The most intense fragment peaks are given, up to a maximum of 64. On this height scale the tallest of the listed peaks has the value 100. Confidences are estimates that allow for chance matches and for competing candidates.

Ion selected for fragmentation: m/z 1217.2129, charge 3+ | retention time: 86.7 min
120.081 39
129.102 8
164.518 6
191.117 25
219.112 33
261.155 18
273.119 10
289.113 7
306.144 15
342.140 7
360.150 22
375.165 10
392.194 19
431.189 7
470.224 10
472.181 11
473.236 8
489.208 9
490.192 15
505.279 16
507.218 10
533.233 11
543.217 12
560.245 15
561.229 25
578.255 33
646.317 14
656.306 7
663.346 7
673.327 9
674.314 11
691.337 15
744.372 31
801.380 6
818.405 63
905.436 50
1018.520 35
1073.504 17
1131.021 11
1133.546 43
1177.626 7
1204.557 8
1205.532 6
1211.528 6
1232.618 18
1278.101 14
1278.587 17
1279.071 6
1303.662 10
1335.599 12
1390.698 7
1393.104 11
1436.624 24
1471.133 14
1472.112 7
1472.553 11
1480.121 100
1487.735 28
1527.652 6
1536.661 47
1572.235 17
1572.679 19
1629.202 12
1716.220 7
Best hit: FASSNAISSDDFFDRDEGGGSPSAVDLSPSELMNK
Assignment confidence: 99%
Elemental formula: C154H233N41O60S
Monoisotopic mass: 3648.6162 Da
Precursor error: +0.2 ppm
Share of listed intensity explained: 68%
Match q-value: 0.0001
Measured neutral mass: 3648.617 Da
Residues the ladder does not order: F1-A2, S4-N5, D11-F12, R15-S21, P22-S23, P29-E31, N34-K35
Fragment annotation: y7 = 818.405; y8 = 905.436; y10 = 1133.546; immonium F = 120.081; y9 = 1018.520; b6 = 578.255; b2 = 219.112; y14++ = 744.372; y14 = 1487.735; a2 = 191.117; b6-NH3 = 561.229; y27++ = 1436.624; internal ASSN = 360.150; y3 = 392.194; y2 = 261.155; y11 = 1232.618; y21++ = 1073.504; y4 = 505.279; b7 = 691.337; b6-H2O = 560.245; b5-NH3 = 490.192; b3 = 306.144; y28-H2O++ = 1471.133; y25++ = 1335.599; y26++ = 1393.104; y22++ = 1131.021; b7-NH3 = 674.314; internal SNA = 273.119; internal PSAVD = 470.224; b5 = 507.218; y12 = 1303.662; b4-H2O = 375.165; b7-H2O = 673.327; b5-H2O = 489.208; y1-H2O = 129.102; y23++ = 1204.557; a7 = 663.346; internal SSN = 289.113; y7-NH3 = 801.380; precursor-NH3+++ = 1211.528

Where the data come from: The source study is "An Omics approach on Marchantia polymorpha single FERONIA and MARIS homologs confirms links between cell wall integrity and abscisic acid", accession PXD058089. This sample is of Marchantia polymorpha origin. The digesting enzyme was trypsin. MS2 spectra: HCD, acquired on Q Exactive Plus.